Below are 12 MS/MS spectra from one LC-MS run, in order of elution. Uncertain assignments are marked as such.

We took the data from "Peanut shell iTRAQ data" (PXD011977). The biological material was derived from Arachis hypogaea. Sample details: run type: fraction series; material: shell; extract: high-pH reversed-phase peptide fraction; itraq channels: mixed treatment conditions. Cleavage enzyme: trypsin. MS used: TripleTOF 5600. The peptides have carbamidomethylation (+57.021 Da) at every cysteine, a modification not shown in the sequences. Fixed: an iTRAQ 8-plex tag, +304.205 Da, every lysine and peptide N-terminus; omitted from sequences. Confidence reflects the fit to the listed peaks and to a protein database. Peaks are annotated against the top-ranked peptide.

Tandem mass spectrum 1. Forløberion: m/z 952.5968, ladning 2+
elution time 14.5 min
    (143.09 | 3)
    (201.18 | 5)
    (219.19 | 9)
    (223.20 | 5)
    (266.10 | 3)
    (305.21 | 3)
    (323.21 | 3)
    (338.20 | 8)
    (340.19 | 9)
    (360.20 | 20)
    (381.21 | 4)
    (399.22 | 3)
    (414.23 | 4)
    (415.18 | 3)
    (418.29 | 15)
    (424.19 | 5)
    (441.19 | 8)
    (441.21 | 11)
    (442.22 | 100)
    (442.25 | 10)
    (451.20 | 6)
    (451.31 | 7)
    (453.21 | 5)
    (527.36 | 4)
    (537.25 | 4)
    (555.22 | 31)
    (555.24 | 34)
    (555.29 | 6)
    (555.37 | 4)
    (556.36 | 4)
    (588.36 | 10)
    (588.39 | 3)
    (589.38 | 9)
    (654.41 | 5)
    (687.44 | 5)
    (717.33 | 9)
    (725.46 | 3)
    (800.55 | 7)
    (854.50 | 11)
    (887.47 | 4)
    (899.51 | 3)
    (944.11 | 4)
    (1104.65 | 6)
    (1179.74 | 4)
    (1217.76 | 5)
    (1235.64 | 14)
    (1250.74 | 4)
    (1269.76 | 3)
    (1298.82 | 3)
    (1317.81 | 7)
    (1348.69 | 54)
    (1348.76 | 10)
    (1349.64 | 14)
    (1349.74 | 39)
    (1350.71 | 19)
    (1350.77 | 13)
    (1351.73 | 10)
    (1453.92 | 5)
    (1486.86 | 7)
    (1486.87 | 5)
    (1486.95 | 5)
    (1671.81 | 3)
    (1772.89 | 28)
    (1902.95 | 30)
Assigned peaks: y1 +K = 451.31 | y2 +H = 588.36 | y3 +V = 687.44 | y8 = 1250.74 | y10 +HV = 1486.87 | b1 +I = 418.29 | b2 +H = 555.37 | b3 +V = 654.41 | b4 +A = 725.46 | b5 +E = 854.50 | b7 +LH = 1104.65 | a2 = 527.36 | whole tag = 305.21
Proposed sequence: IHVAELHLVHK
Est. probability: 90%
Precursor mass error: +9.1 ppm | Matched intensity: 12% | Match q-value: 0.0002 | Stretches of unproven order: L6-H7

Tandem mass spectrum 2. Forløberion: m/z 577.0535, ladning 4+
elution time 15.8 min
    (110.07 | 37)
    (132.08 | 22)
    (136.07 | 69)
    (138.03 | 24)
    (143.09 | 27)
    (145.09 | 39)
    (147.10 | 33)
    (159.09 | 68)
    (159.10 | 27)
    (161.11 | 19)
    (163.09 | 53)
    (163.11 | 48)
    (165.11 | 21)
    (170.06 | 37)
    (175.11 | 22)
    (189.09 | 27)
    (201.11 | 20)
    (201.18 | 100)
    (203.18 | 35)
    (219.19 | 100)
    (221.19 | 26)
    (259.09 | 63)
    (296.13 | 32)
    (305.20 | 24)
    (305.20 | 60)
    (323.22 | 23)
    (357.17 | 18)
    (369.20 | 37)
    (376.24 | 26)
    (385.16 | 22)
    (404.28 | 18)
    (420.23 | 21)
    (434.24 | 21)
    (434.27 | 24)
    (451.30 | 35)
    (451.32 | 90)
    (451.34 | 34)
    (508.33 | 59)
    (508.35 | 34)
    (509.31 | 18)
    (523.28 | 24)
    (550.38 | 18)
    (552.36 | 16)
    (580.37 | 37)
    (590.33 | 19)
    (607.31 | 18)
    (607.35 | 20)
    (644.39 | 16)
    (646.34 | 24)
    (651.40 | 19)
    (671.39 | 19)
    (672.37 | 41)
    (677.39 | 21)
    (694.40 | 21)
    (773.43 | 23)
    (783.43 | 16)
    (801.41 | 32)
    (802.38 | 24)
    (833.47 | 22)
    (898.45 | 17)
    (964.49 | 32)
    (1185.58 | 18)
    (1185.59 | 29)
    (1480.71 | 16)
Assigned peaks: y1 +K = 451.32 | y2 +G = 508.33 | b3 +ETH = 672.37 | b4 +E = 801.41 | b5 +P = 898.45 | b8 +TGE = 1185.58 | y3-NH3 = 677.39 | b11-H2O = 1480.71
Proposed sequence: ETHEPTGEPESLWGK
Est. probability: 90%
Precursor mass error: +0.1 ppm | Matched intensity: 14% | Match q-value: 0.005 | Stretches of unproven order: E1-H3, T6-E8, P9-W13

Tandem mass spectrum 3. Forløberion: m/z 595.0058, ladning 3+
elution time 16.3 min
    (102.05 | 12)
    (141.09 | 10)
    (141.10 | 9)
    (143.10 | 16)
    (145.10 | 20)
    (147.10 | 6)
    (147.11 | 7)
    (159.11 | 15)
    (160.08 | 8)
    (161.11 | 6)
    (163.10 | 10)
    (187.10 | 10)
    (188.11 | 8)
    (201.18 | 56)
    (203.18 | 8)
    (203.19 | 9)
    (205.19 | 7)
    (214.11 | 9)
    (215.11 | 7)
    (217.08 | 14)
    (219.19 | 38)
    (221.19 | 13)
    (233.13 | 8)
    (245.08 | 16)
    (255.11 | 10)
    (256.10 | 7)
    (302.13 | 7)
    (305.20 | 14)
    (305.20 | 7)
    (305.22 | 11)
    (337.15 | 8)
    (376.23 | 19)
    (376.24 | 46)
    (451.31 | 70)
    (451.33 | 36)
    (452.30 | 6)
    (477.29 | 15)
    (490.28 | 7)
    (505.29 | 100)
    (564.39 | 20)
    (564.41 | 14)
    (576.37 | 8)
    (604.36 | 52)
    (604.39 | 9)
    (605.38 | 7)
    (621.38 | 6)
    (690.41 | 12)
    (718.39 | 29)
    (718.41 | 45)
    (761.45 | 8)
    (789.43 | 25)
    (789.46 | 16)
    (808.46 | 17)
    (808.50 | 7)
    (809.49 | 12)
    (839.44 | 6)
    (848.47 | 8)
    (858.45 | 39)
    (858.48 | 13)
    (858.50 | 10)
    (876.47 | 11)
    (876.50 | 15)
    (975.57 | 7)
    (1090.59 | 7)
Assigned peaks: y1 +K = 451.31 | y2 +L = 564.41 | y4 +DE = 808.46 | b1 +A = 376.24 | b2 +E = 505.29 | b3 +V = 604.36 | b4 +N = 718.41 | b5 +A = 789.43 | b6 +S = 876.47 | b6-H2O = 858.45 | a2 = 477.29 | a3 = 576.37 | a6 = 848.47 | int(DE-CO) = 217.08 | int(DE) = 245.08 | int(SVD) = 302.13
Proposed sequence: AEVNASVDELK
Est. probability: 99%
Precursor mass error: -1.6 ppm | Matched intensity: 45% | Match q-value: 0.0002 | Stretches of unproven order: D8-E9

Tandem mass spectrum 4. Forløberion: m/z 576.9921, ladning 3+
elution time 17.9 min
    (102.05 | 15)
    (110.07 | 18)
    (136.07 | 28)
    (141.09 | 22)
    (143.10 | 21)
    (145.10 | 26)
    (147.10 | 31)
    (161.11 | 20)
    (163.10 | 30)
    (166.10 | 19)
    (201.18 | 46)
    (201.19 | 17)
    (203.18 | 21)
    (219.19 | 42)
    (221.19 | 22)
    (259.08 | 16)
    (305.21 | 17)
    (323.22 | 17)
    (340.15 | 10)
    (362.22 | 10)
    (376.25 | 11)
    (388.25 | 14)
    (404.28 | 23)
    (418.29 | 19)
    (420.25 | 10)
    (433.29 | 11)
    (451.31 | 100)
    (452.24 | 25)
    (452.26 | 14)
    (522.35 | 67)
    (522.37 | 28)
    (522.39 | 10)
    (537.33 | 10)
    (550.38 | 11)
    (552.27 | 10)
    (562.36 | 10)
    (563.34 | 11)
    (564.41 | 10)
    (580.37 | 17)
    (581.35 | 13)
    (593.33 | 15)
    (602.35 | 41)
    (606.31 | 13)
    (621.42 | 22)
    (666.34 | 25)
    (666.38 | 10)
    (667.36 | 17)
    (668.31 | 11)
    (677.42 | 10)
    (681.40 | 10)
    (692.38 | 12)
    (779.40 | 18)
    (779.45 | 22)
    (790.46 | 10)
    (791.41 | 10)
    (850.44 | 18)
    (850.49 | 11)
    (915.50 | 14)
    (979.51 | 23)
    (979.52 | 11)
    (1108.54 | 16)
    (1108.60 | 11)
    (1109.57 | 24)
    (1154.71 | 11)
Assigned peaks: y1 +K = 451.31 | y2 +A = 522.35 | y3 +V = 621.42 | b1 +M[Oxidation] = 452.24 | b3 +VD = 666.34 | b5 +LA = 850.44 | b6 +E = 979.51 | b7 +E = 1108.54 | b6-CH4SO = 915.50
Proposed sequence: M[Oxidation]VDLAEEVAK
Est. probability: 99%
Precursor mass error: -2.6 ppm | Matched intensity: 25% | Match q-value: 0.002 | Stretches of unproven order: V2-D3, L4-A5

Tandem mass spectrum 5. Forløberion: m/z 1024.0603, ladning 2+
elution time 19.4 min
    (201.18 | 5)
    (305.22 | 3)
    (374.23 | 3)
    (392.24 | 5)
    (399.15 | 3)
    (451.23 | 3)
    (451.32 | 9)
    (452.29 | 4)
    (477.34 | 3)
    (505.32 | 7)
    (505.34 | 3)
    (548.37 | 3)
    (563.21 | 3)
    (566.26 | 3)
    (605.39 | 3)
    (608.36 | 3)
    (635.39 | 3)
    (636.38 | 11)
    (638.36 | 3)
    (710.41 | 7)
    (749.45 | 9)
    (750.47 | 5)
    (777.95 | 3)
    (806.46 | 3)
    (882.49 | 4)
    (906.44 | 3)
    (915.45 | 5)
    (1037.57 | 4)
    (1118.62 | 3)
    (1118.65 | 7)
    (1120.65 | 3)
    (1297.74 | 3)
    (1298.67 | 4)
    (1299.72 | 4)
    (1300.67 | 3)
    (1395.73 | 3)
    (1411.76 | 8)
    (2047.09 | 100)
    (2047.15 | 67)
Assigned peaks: y1 +K = 451.32 | y3 +CV = 710.41 | y5 +AT = 882.49 | y9 = 1298.67 | y10 +L = 1411.76 | b1 +S = 392.24 | b2 +I = 505.32 | b3 +M = 636.38 | b4 +L = 749.45 | b5 +G = 806.46 | a2 = 477.34 | a3 = 608.36 | precursor = 2047.09
Proposed sequence: SIMLGCAQATCVK
Est. probability: 99%
Precursor mass error: +8.5 ppm | Matched intensity: 53% | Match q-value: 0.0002 | Stretches of unproven order: C6-Q8, A9-T10, C11-V12

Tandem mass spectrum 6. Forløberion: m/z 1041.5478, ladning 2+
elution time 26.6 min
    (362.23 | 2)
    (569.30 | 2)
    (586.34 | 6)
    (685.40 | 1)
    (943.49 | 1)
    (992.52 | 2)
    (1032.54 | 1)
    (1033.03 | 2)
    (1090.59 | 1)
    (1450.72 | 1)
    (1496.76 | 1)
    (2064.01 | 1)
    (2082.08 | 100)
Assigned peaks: y5 = 586.34 | y6 +V = 685.40 | y8 +EE = 943.49 | b1 +G = 362.23 | b7 = 992.52 | b11 = 1496.76 | y5-NH3 = 569.30 | precursor-H2O++ = 1032.54 | precursor-NH3++ = 1033.03 | precursor = 2082.08
Proposed sequence: GTGLTEEFEEVPVQSR
Est. probability: 90%
Precursor mass error: +10.9 ppm | Matched intensity: 97% | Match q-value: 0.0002 | Stretches of unproven order: T2-E7, P12-R16

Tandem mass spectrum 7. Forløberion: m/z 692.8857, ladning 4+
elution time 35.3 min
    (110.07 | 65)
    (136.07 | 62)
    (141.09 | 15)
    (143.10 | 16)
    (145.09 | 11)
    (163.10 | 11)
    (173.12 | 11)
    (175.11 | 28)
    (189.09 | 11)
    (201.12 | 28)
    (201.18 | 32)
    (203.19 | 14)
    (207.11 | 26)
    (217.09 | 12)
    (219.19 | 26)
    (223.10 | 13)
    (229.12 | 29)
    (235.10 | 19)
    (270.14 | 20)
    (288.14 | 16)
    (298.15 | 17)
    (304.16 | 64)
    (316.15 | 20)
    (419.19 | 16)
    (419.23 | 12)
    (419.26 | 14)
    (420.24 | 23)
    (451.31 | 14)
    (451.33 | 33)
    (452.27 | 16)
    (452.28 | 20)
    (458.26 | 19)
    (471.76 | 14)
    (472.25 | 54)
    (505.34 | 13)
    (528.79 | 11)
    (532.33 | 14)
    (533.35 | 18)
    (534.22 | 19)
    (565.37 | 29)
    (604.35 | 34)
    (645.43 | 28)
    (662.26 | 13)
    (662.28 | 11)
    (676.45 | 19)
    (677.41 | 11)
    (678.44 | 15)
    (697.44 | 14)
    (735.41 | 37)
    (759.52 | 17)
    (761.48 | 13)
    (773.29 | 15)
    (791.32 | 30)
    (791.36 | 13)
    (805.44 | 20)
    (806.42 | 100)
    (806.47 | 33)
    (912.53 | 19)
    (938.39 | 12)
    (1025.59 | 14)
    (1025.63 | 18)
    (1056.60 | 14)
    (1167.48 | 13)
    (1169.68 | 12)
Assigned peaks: b1 +F = 452.28 | b2 +L = 565.37 | b3 +L = 678.44 | b4-H2O = 761.48
Proposed sequence: FLLTSTSEVYGDPLQHPQK
Est. probability: 60%
Other candidates: something unlisted 40%

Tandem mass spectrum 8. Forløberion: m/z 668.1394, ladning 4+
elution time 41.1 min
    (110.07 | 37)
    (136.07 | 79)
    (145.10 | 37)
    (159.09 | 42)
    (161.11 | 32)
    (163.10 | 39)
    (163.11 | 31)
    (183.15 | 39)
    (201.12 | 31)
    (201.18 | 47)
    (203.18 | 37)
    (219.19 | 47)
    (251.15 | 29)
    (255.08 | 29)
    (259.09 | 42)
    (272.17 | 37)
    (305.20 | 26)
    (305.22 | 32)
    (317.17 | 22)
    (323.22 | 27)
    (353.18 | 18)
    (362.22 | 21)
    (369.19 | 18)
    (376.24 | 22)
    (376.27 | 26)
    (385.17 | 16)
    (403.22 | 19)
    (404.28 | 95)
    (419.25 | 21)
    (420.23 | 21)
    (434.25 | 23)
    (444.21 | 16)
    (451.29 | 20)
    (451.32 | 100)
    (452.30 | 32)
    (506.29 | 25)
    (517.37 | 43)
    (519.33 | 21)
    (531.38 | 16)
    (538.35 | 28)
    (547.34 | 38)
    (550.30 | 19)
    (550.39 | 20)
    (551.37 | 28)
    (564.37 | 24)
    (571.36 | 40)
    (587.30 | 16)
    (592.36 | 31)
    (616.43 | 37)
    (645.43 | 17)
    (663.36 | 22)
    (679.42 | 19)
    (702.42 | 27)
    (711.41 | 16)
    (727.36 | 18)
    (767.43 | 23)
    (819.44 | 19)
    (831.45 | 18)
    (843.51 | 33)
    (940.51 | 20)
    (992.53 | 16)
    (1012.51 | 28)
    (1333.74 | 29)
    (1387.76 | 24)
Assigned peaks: y1 +K = 451.32 | y2 +V = 550.39 | b3 +SIS = 592.36 | y12-NH3++ = 819.44 | a3 = 564.37 | imm. Y = 136.07
Proposed sequence: SISVPINSIISPSYEEVVK
Est. probability: 60%
Other candidates: something unlisted 40%

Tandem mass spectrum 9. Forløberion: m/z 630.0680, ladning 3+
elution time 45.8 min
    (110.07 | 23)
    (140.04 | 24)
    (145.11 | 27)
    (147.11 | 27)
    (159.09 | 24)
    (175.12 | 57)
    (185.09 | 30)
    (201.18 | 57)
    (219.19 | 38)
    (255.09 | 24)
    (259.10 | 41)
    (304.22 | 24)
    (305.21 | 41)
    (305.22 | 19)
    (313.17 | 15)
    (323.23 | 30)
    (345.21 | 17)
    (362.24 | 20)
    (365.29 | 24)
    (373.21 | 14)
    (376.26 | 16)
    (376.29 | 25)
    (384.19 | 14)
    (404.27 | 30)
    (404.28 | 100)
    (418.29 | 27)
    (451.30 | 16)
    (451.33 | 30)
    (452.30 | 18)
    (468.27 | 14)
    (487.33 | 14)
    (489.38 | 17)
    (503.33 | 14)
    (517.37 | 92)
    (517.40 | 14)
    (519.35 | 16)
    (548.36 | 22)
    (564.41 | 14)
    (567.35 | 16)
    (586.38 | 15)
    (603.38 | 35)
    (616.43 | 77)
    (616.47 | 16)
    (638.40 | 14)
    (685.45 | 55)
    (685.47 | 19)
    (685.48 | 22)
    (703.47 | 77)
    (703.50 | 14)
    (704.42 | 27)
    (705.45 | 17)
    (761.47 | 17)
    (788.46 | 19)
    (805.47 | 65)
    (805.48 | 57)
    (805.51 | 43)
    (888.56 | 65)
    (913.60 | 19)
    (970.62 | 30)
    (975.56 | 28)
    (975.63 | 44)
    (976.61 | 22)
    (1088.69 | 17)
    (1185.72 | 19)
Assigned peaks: y1 +R = 175.12 | y5 = 603.38 | y6 +T = 704.42 | y7 +T = 805.48 | y11 = 1185.72 | b1 +V = 404.28 | b2 +L = 517.37 | b3 +V = 616.43 | b4 +S = 703.47 | b6 +PL = 913.60 | b7 +G = 970.62 | y7-NH3 = 788.46 | b4-H2O = 685.45 | a1 = 376.29
Proposed sequence: VLVSPLGITTTTIIR
Est. probability: 99%
Precursor mass error: +5.8 ppm | Matched intensity: 36% | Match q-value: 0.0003 | Stretches of unproven order: P5-L6, T11-I14

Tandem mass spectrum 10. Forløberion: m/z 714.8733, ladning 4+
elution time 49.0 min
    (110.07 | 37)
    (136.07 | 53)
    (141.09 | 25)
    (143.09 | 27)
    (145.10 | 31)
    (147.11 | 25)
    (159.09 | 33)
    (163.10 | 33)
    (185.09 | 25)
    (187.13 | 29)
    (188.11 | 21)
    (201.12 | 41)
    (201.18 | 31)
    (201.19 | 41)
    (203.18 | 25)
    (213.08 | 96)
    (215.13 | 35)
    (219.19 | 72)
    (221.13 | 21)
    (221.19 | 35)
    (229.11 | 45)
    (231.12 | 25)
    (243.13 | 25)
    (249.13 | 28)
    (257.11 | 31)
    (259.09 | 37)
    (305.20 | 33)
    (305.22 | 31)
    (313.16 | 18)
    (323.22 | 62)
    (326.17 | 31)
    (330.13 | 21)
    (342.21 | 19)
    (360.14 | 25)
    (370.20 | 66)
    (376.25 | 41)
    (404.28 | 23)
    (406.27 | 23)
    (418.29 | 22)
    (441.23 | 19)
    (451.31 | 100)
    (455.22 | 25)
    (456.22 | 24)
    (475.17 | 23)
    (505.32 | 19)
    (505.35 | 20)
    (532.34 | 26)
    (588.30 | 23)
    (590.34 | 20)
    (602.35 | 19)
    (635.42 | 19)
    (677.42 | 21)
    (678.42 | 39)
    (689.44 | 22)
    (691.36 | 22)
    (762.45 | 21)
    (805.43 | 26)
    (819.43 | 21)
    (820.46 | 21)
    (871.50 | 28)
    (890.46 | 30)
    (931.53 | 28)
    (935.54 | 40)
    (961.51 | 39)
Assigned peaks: y1 +K = 451.31 | b1 +A = 376.25 | b4 +NSN = 691.36 | b6 +AG = 819.43 | b7 +A = 890.46 | b8 +A = 961.51
Proposed sequence: ANSNAGAAPMMDLLDGFGPSPSK
Est. probability: 90%
Precursor mass error: +8.2 ppm | Matched intensity: 12% | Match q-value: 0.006 | Stretches of unproven order: N2-N4, A5-G6, P9-S22

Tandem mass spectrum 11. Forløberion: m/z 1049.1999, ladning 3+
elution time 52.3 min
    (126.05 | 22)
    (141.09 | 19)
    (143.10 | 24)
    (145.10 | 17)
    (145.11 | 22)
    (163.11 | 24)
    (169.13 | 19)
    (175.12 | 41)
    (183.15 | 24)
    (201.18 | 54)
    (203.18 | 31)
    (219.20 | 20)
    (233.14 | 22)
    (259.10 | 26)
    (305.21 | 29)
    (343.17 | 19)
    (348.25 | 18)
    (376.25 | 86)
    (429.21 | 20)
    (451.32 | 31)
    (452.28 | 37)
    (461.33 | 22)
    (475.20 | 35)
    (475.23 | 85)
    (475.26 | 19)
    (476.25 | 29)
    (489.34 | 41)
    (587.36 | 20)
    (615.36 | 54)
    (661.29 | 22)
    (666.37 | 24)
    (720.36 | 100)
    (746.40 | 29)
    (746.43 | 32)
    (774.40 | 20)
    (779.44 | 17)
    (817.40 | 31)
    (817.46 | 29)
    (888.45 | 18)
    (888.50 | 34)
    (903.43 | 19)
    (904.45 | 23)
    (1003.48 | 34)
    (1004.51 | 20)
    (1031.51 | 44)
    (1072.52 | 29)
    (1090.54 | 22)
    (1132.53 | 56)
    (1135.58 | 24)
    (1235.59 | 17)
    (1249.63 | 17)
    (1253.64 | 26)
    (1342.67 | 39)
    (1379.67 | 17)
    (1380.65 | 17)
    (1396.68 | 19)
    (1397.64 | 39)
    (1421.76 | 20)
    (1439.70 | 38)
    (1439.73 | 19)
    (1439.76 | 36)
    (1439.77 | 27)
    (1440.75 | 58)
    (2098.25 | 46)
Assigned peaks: y1 +R = 175.12 | y4 +GNE = 475.23 | y6 +AD = 661.29 | y8 +EI = 903.43 | y10 +TQ = 1132.53 | y12 +PI = 1342.67 | y13 +P = 1439.70 | y13++ = 720.36 | b1 +F = 452.28 | b2 +Y = 615.36 | b3 +M = 746.40 | b5 +AA = 888.45 | b6 +D = 1003.48 | b10 = 1397.64 | b7-H2O = 1072.52 | b8-H2O = 1235.59 | a2 = 587.36 | whole tag = 305.21
Proposed sequence: FYMAADSYSGIPVPPITQEIADGNER
Est. probability: 99%
Precursor mass error: +12.6 ppm | Matched intensity: 36% | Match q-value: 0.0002 | Stretches of unproven order: S7-G10, I11-V13, P15-I16, T17-Q18, E19-I20, A21-D22, G23-E25

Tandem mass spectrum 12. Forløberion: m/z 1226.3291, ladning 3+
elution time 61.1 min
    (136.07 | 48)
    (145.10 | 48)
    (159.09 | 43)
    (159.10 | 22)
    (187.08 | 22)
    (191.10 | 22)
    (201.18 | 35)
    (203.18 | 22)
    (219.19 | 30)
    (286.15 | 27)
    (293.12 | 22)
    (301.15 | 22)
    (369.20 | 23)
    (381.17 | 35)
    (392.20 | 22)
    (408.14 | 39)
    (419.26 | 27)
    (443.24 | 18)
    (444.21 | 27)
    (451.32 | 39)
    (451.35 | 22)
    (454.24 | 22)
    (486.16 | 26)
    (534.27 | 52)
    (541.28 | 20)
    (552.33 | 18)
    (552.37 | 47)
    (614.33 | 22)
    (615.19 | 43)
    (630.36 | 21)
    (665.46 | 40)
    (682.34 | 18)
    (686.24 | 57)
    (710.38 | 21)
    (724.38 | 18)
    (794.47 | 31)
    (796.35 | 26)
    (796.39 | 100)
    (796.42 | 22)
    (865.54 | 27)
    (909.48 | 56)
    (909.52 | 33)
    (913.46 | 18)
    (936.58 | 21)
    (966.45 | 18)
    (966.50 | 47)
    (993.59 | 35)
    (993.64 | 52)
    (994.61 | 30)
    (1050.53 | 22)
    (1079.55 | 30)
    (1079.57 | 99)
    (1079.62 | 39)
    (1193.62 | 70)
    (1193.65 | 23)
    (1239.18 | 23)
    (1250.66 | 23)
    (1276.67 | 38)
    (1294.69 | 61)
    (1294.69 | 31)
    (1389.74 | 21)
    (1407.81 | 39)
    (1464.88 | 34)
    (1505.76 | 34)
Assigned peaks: y1 +K = 451.32 | y2 +T = 552.37 | y3 +L = 665.46 | y5 +AE = 865.54 | y6 +A = 936.58 | y7 +G = 993.59 | y11 = 1407.81 | b1 +N = 419.26 | b4 +DFD = 796.39 | b5 +L = 909.48 | b6 +G = 966.50 | b7 +L = 1079.57 | b8 +N = 1193.62 | b9 +T = 1294.69 | b9-H2O = 1276.67 | b10-H2O = 1389.74 | b11-NH3 = 1505.76 | int(DYE) = 408.14 | int(NTLD) = 444.21 | imm. Y = 136.07
Proposed sequence: NDFDLGLNTLDYEVWLGDVSIGAAELTK
Est. probability: 90%
Precursor mass error: +14.2 ppm | Matched intensity: 43% | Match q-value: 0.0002 | Stretches of unproven order: D2-D4, L10-G17, D18-I21, A24-E25